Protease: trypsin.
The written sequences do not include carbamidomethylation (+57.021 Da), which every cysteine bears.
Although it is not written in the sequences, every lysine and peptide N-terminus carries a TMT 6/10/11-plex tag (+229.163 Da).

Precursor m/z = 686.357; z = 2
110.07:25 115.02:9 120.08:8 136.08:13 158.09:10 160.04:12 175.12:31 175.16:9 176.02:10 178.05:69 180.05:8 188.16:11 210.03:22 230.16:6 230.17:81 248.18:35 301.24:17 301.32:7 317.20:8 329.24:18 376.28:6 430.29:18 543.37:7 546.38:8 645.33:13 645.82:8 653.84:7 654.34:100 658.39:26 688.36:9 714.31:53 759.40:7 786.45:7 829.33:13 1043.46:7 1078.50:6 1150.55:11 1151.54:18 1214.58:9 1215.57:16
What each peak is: 175.12 is y1, 714.31 is y6, 829.33 is y7, 1043.46 is y9, 329.24 is b1, 430.29 is b2, 543.37 is b3, 658.39 is b4, 786.45 is b6, 158.09 is y1-NH3, 301.24 is a1, 110.07 is immonium H, 230.17 is intact tag
Best candidate: VTIN[Deamidated]GAHNCR (99%)
Calculated mass: 1370.6928 Da
Bond coverage: 6 of 9
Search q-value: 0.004
Precursor neutral mass: 1370.699 Da
Order not fixed by the main ion series: G5-A6, H7-C9